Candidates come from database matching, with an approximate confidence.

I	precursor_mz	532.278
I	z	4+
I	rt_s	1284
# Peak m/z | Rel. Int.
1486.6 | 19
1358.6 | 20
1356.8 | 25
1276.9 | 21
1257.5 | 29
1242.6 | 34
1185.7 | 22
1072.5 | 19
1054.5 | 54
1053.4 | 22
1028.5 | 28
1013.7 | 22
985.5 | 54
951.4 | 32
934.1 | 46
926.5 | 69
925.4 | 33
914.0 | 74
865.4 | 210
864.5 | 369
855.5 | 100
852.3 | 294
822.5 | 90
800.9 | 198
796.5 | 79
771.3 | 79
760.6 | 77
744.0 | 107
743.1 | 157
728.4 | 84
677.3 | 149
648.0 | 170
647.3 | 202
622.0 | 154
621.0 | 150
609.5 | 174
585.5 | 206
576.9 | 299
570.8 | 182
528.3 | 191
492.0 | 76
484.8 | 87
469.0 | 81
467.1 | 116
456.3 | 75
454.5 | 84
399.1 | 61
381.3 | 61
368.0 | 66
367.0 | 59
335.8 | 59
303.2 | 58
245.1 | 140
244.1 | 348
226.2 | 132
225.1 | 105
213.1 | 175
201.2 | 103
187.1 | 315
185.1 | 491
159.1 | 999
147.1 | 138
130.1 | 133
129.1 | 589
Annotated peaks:
* 147.1 = y_1
* 244.1 = y_2
* 528.3 = y_4
* 796.5 = y_6
* 925.4 = y_7
* 1053.4 = y_8
* 743.1 = y_12++
* 864.5 = y_14++
* 914.0 = y_15++
* 187.1 = b_2
* 399.1 = b_4
* 129.1 = y_1-H2O
* 226.2 = y_2-H2O
* 855.5 = y_14-H2O++
* 159.1 = a_2
* 576.9 = y_14+++ or b_15-H2O+++
* 647.3 = y_5-H2O or y_16+++
Candidate: SVLVKDTQAMKEMHFHPK - 99%
Modifications: none
Molecular formula: C94H152N26O26S2
Bond coverage: 10 of 17

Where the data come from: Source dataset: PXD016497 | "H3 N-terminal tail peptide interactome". The sample under study is from Xenopus laevis. Sample conditions: material: egg extract; extract: biotinylated H3.3 N-terminal tail peptide pull-down, streptavidin beads. The peptides come from proteins digested with trypsin. Spectra were acquired by HCD fragmentation; the instrument was Orbitrap Fusion. Fragment m/z values are accurate only to about 0.5.